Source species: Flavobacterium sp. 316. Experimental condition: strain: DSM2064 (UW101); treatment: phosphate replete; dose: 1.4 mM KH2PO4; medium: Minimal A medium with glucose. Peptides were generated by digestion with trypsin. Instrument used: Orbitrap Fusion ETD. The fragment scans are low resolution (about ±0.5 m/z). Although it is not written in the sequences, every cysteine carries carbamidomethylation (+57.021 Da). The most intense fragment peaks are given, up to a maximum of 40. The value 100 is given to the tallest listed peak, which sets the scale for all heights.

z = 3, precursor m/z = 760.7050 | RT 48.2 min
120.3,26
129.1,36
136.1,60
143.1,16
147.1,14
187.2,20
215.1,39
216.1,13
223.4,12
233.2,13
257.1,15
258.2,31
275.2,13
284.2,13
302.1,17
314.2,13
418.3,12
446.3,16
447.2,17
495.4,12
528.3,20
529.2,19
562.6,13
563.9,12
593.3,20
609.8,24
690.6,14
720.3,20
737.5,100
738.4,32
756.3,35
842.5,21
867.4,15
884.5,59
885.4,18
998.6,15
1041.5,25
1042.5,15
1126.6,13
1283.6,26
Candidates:
1. VDSYKYPMGLELFGANGYQK [99%]
Elemental formula: C105H154N24O31S | Calculated mass: 2279.0933 Da | Mass error: -0.0 ppm | Observed mass: 2279.093 Da
Labelled peaks: 120.3 is immonium F | 129.1 is y1-H2O | 136.1 is immonium Y | 147.1 is y1 | 187.2 is a2 | 215.1 is b2 | 233.2 is b4(2+) | 257.1 is y2-H2O | 258.2 is y2-NH3 | 275.2 is y2 | 284.2 is b3-H2O | 302.1 is b3 | 447.2 is b4-H2O | 495.4 is y4 | 563.9 is y10(2+) | 593.3 is b5 | 720.3 is y7-NH3 | 737.5 is y7 | 738.4 is y7 isotope | 756.3 is b6 | 867.4 is y8-NH3 | 884.5 is y8 | 885.4 is y8 isotope | 1041.5 is b9 | 1042.5 is b9 isotope | 1126.6 is y10 | 1283.6 is b11